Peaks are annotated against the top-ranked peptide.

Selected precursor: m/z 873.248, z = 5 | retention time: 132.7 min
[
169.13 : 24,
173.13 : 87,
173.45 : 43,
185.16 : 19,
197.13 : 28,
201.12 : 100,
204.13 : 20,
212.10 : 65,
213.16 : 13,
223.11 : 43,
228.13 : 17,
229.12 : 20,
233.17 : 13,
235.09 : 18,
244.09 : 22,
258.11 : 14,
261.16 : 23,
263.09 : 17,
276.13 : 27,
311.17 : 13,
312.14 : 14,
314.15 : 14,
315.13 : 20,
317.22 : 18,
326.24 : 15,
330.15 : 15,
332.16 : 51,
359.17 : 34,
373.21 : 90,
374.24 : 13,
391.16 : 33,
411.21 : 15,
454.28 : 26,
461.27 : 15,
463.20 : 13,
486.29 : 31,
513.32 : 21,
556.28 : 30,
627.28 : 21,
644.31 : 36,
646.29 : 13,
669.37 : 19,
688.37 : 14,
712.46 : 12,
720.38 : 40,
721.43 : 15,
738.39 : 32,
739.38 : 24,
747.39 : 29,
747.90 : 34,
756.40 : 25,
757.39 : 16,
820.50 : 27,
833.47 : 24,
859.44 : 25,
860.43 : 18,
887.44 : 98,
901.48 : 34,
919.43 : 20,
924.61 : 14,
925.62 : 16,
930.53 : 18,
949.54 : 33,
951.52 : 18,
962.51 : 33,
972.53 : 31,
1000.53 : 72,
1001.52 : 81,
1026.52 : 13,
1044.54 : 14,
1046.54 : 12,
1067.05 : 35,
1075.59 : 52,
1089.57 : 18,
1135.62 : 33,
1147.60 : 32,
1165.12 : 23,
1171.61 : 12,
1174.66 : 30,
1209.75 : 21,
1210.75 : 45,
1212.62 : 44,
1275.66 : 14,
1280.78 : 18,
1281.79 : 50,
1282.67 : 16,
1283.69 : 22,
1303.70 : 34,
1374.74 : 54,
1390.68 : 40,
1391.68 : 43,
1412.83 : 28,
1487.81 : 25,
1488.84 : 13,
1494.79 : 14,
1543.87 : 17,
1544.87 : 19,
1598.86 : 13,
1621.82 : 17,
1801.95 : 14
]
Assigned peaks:
887.44,b8
1001.52,b9 iso1
1000.53,b9
1374.74,y12
1075.59,y9
332.16,internal-ISM
1391.68,b12 iso1
1390.68,b12
720.38,y6
644.31,internal-PMTSLN
1067.05,y19²⁺
1303.70,y11
901.48,y16²⁺
962.51,y8
391.16,internal-FQD
738.39,b7-H2O
1147.60,b10
972.53,a9
1174.66,y10
556.28,b5
454.28,y4
756.40,b7
859.44,a8
1487.81,y13
739.38,b7-NH3
833.47,y7
1165.12,y21²⁺
204.13,y2
315.13,internal-GEQ
669.37,b6
317.22,y3
330.15,internal-PMT
1275.66,b11
312.14,internal-PMT-H2O
314.15,internal-ISM-H2O
1801.95,y16
1598.86,y14-NH3
311.17,internal-NPV
Candidate: IRGNDISMIFQDPMTSLNPVMTVGEQIAEVIEIHEHIGK 0.99
Modified residues: none
Elemental formula: C190H309N51O60S3
Share of listed intensity explained: 44%
Backbone bonds with an ion: 22 of 38
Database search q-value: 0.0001
From protein: ABC transporter, ATP-binding protein (oppD2, D5RBV0)
Position in protein: 90-128
Observed mass: 4361.204 Da
Order not shown by the fragments: I1-D5, P13-N18, P19-V20, M21-V23, G24-Q26, H34-E35, G38-K39

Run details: The sample comes from Fusobacterium nucleatum subsp. nucleatum ATCC 23726. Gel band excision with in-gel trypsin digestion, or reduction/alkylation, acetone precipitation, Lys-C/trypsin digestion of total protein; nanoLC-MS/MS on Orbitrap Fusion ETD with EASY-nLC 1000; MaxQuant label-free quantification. Conditions of this sample: strain: ATCC 23726; material: cells; genome: NZ_CP028109.1. Enzyme: trypsin. Instrument: Orbitrap Fusion (fragmentation by HCD).